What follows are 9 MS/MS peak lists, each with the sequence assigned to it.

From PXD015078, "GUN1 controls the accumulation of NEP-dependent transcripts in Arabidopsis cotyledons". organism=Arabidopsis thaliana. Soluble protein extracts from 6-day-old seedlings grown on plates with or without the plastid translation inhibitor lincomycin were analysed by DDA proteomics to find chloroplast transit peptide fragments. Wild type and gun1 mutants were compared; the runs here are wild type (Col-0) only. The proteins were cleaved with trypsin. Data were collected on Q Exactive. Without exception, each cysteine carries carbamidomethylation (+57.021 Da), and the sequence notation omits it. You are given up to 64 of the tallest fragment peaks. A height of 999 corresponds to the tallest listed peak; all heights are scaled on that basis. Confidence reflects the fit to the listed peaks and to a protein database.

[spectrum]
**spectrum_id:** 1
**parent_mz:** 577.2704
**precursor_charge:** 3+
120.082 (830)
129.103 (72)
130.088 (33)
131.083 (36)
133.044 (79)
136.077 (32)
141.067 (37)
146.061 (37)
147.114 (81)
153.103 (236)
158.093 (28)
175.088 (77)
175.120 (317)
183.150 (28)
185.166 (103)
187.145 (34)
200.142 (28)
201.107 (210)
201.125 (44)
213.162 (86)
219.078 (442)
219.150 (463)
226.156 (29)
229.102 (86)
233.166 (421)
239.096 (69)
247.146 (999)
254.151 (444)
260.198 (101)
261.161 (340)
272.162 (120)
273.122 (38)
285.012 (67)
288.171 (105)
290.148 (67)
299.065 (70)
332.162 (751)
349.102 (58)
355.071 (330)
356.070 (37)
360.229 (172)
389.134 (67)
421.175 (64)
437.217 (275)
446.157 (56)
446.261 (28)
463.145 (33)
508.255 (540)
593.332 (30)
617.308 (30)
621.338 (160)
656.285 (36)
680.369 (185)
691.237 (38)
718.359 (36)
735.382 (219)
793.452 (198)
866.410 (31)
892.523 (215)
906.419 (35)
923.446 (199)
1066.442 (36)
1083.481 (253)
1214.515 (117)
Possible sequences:
- GTLFPMCGMNLAFDR, high, 99%
Calculated monoisotopic mass: 1728.7786 Da | Mass error: +6.2 ppm
Fragment ions: immonium F 120.08, a2 131.08, immonium C(cam) 133.04, b2-H2O 141.07, y1-NH3 158.09, y1 175.12, b3-H2O 254.15, b3 272.16, y2-NH3 273.12, y2 290.15, MCG internal 349.10, PMC internal 389.13, y3 437.22, PMCG internal 446.16, CGMN internal 463.15, y4 508.26, y5 621.34, y11++ 656.29, PMCGMN internal 691.24, y6-NH3 718.36, y6 735.38, y8-NH3 906.42, y8 923.45, y9-NH3 1066.44, y9 1083.48, y10 1214.52

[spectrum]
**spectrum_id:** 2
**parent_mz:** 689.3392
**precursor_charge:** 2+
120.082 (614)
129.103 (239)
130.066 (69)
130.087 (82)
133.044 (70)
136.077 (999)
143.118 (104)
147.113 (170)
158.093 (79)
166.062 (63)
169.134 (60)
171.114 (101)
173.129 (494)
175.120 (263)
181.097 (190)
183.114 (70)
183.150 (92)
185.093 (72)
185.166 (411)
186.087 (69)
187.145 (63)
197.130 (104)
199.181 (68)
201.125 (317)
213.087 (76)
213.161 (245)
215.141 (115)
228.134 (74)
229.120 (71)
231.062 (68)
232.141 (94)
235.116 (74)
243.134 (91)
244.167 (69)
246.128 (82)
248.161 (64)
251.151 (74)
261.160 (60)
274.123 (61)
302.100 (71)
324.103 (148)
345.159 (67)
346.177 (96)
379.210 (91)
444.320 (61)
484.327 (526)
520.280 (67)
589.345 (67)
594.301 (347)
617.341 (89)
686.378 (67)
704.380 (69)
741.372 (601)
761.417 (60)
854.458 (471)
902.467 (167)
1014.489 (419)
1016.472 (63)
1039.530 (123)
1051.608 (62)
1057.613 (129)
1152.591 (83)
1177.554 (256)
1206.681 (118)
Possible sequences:
- SLYCLFSQFGR, high, 99%
Calculated monoisotopic mass: 1376.6547 Da | Mass error: +6.6 ppm
Fragment ions: immonium F 120.08, immonium C(cam) 133.04, immonium Y 136.08, y1-NH3 158.09, a2 173.13, y1 175.12, b2-H2O 183.11, b2 201.13, y2 232.14, CL-CO internal 246.13, LF internal 261.16, CL internal 274.12, YC internal 324.10, b3-H2O 346.18, y3 379.21, y5 594.30, y6 741.37, y7 854.46, y8 1014.49, y9 1177.55

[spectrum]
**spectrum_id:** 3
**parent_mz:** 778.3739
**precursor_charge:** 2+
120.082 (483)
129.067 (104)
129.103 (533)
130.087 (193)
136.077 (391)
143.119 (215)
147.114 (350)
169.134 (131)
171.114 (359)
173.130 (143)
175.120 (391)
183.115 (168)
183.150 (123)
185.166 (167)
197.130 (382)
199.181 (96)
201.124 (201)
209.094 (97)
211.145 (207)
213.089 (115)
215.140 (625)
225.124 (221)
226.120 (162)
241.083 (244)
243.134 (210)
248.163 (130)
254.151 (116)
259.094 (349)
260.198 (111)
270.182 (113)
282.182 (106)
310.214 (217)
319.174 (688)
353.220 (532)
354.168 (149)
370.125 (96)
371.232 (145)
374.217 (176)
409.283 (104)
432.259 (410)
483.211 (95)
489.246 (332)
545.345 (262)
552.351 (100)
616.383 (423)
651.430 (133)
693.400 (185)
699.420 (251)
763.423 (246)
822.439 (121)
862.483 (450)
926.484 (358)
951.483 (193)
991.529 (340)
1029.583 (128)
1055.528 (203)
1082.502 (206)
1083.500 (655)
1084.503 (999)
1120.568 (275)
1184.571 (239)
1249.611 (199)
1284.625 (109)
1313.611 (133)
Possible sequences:
- ELEEEYM(ox)ALIGSR, high, 99%
Calculated monoisotopic mass: 1554.7236 Da | Mass error: +6.2 ppm
Fragment ions: immonium Y 136.08, y1 175.12, a2 215.14, b2-H2O 225.12, b2 243.13, y3 319.17, b3-H2O 354.17, LIGS internal 371.23, y4 432.26, b4-H2O 483.21, y5 545.35, y6 616.38, y7-CH4SO 699.42, y7 763.42, y8-CH4SO 862.48, y8 926.48, y9-CH4SO 991.53, y9 1055.53, y10-CH4SO 1120.57, y10 1184.57, y11-CH4SO 1249.61, y11 1313.61

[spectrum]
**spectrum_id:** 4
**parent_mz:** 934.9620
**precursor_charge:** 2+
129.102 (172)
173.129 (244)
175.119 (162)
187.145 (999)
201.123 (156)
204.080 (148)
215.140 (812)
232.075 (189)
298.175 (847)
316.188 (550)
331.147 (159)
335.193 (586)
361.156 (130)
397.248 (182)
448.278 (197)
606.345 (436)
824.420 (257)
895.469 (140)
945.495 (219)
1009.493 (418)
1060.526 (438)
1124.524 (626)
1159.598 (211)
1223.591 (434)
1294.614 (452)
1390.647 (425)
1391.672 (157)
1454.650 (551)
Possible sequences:
- TITVCAVDNAAM(ox)SALTSK, high, 99%
Calculated monoisotopic mass: 1867.9019 Da | Mass error: +4.0 ppm
Fragment ions: y1-H2O 129.10, TV-CO internal 173.13, a2 187.15, TV internal 201.12, CA-CO internal 204.08, b2 215.14, CA internal 232.08, b3-H2O 298.18, b3 316.19, y3 335.19, TVC internal 361.16, b4-H2O 397.25, y4 448.28, y6 606.35, y8 824.42, y9 895.47, y10-CH4SO 945.50, y10 1009.49, y11-CH4SO 1060.53, y11 1124.52, y12-CH4SO 1159.60, y12 1223.59, y13 1294.61, y14 1454.65

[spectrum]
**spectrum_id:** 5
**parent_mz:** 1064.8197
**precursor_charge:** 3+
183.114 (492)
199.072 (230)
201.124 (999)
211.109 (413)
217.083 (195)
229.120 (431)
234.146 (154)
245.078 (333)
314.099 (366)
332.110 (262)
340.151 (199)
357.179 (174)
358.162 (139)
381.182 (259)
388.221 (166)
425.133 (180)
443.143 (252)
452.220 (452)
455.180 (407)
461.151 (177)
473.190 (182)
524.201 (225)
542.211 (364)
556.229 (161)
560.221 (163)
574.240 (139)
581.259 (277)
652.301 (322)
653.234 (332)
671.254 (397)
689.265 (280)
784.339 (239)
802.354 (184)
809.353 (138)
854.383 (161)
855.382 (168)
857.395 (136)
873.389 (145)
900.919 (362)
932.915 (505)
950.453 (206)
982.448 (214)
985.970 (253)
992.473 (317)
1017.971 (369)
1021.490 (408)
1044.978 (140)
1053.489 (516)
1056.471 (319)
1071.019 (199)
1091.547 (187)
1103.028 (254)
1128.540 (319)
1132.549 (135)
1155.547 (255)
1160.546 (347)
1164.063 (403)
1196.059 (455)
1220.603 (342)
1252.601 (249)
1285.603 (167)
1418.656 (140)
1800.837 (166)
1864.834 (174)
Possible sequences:
- EVEDSELADVAAVSAGNNHEVGSM(ox)IAEAM(ox)SK, high, 99%
Calculated monoisotopic mass: 3191.4235 Da | Mass error: +4.3 ppm
Fragment ions: SE-H2O internal 199.07, a2 201.12, b2-H2O 211.11, SE internal 217.08, b2 229.12, y2 234.15, ED internal 245.08, EDS-H2O internal 314.10, EDS internal 332.11, b3-H2O 340.15, ADVA internal 357.18, b3 358.16, y3 381.18, y4-CH4SO 388.22, y4 452.22, b4-H2O 455.18, EDSE internal 461.15, b4 473.19, b5-H2O 542.21, b5 560.22, y5 581.26, y6 652.30, b6-H2O 671.25, b6 689.27, b7-H2O 784.34, b7 802.35, b8-H2O 855.38, b8 873.39, y18-CH4SO++ 900.92, y18++ 932.92, y19-CH4SO++ 950.45, y19++ 982.45, y20-CH4SO++ 985.97, y10-CH4SO 992.47, y20++ 1017.97, y21-CH4SO++ 1021.49, y21-NH3++ 1044.98, y21++ 1053.49, y10 1056.47, y22-CH4SO++ 1071.02, y11-CH4SO 1091.55, y22++ 1103.03, y23-CH4SO++ 1128.54, y11 1155.55, y23++ 1160.55, y24-CH4SO++ 1164.06, y24++ 1196.06, y25-CH4SO++ 1220.60, y25++ 1252.60, y18-CH4SO 1800.84, y18 1864.83

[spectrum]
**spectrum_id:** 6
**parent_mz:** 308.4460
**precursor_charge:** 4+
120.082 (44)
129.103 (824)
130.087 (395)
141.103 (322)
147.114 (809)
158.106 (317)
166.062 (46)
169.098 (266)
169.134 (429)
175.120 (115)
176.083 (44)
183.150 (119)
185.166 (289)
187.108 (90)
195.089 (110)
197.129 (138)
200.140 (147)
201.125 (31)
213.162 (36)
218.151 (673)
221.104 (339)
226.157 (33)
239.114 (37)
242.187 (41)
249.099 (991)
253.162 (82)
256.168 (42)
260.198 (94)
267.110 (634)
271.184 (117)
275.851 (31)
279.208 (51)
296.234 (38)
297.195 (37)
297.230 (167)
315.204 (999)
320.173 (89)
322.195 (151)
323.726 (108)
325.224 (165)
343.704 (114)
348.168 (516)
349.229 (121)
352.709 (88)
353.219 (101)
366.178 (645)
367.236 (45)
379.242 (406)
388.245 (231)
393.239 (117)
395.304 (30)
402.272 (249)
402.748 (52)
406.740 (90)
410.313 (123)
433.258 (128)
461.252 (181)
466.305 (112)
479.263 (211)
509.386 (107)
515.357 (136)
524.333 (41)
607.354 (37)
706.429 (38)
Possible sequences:
- EHVIKPVIPAK, high, 99%
Calculated monoisotopic mass: 1229.7496 Da | Mass error: +4.3 ppm | From protein: S-adenosylmethionine synthase 3 (METK3, Q9SJL8) | Species: Arabidopsis thaliana
Fragment ions: y1-H2O 129.10, y1-NH3 130.09, PA-CO internal 141.10, y1 147.11, y3++ 158.11, PA internal 169.10, PV-CO internal 169.13, VI-CO internal 185.17, PV internal 197.13, y2-H2O 200.14, y2-NH3 201.13, VI internal 213.16, y2 218.15, KP internal 226.16, a2 239.11, IK internal 242.19, b2-H2O 249.10, b2 267.11, y3-H2O 297.20, y3 315.20, KPV internal 325.22, b6-H2O++ 343.70, b3-H2O 348.17, b6++ 352.71, b3 366.18, b7-H2O++ 393.24, b4-H2O 461.25, b4 479.26, b5 607.35

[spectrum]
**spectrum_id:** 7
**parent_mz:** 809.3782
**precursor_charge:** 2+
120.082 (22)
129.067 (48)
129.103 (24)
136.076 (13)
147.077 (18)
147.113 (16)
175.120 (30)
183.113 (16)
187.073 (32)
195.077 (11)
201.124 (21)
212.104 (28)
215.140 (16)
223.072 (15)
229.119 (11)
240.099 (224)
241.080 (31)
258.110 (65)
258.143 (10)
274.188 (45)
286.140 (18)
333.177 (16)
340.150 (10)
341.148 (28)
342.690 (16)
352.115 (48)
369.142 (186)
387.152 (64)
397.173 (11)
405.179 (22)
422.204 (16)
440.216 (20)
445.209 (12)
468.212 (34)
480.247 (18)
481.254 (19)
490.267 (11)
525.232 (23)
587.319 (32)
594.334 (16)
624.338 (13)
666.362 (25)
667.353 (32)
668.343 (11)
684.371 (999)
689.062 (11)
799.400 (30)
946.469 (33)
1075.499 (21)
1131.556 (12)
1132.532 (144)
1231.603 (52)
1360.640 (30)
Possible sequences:
- EQEVGEFDPPSEVR, high, 99%
Calculated monoisotopic mass: 1616.7318 Da | Mass error: +6.2 ppm
Fragment ions: immonium F 120.08, y1 175.12, GE internal 187.07, EV-CO internal 201.12, EV internal 229.12, b2-H2O 240.10, b2-NH3 241.08, b2 258.11, y2 274.19, EVG internal 286.14, b3-H2O 369.14, b3 387.15, DPPS internal 397.17, b4-H2O 468.21, y4 490.27, b5-H2O 525.23, y5 587.32, y6-H2O 666.36, y6 684.37, y7 799.40, y8 946.47, y10 1132.53, y11 1231.60, y12 1360.64

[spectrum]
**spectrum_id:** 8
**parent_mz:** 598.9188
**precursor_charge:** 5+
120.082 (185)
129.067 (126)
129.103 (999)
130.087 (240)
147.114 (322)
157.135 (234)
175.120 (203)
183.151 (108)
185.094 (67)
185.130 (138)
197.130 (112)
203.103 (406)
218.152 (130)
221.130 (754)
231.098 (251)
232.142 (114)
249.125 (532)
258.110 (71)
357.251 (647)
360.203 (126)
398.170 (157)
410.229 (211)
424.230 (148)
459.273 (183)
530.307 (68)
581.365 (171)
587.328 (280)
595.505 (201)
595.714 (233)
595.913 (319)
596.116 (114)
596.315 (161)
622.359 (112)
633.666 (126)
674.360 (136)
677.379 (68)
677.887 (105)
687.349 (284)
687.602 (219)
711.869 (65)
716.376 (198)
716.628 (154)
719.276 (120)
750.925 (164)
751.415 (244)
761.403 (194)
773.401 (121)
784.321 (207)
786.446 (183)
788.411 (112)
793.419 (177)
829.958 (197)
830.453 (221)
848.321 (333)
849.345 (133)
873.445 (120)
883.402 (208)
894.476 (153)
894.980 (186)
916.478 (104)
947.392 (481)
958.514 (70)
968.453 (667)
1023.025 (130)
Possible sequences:
- KVQEQPHVEQESAFSTRPSPARPVSAK, fairly high, 90%
Calculated monoisotopic mass: 2989.5370 Da | Mass error: +6.9 ppm
Fragment ions: immonium F 120.08, y1-H2O 129.10, y1-NH3 130.09, y1 147.11, y2 218.15, b7++ 424.23, parent-NH3^5 595.51, b5-NH3 596.32, y13++ 677.38, y13++ M+1 677.89, y14++ 750.93, y15++ 786.45, y22+++ 793.42, y16++ 829.96, y16++ M+1 830.45, y17++ 894.48, y17++ M+1 894.98, y18++ 958.51, y19++ 1023.03

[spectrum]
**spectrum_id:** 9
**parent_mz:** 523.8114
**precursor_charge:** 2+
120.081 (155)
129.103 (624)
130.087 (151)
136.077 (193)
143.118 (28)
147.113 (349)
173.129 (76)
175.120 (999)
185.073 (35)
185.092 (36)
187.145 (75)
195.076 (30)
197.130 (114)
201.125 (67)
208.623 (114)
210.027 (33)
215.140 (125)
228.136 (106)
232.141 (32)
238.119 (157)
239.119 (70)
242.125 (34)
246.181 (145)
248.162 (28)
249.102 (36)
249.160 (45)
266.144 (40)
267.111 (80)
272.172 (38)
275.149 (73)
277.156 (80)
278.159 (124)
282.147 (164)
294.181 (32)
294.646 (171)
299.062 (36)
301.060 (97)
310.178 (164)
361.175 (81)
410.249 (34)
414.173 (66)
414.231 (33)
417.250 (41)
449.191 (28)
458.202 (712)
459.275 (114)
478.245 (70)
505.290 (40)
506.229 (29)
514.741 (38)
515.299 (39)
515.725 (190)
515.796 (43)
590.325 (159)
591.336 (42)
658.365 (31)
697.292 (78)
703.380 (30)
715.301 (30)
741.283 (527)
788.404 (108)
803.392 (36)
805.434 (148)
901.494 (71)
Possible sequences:
- KLFTERPR, fairly high, 95%
Calculated monoisotopic mass: 1045.6033 Da | Mass error: +4.8 ppm
Fragment ions: immonium F 120.08, y1 175.12, y2 272.17, b5++ 310.18, parent-NH3++ 515.30, parent-NH3++ M+1 515.80, y5 658.37, y6-NH3 788.40, y6 805.43, y7-NH3 901.49